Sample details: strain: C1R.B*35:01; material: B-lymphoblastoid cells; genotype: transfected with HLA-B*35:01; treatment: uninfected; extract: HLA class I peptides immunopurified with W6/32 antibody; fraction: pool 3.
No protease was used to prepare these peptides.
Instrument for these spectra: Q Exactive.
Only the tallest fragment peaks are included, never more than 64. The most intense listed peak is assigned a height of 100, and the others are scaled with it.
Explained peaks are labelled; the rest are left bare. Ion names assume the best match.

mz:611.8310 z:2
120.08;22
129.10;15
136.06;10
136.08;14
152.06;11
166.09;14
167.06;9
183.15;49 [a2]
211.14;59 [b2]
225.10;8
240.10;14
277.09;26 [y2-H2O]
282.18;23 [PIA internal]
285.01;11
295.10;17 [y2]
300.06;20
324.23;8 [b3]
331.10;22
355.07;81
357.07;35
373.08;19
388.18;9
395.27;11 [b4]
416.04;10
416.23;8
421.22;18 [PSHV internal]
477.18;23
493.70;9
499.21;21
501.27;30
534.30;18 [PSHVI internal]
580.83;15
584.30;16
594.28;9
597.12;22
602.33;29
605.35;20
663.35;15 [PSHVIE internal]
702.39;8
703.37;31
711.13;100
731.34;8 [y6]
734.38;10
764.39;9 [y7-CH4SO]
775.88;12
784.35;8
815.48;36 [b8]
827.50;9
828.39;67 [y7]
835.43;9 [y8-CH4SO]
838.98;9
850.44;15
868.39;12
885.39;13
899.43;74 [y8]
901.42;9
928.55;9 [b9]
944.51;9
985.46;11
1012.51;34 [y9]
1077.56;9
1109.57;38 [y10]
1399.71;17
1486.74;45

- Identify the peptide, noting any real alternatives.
  LPIAPSHVIEM[+15.9949] - 0.99

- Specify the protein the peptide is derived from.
  RNA-binding protein 33 (RBM33, Q96EV2), residues 711 to 721.

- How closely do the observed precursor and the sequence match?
  The theoretical value, m/z 611.8286, yields a relative error of +3.8 ppm.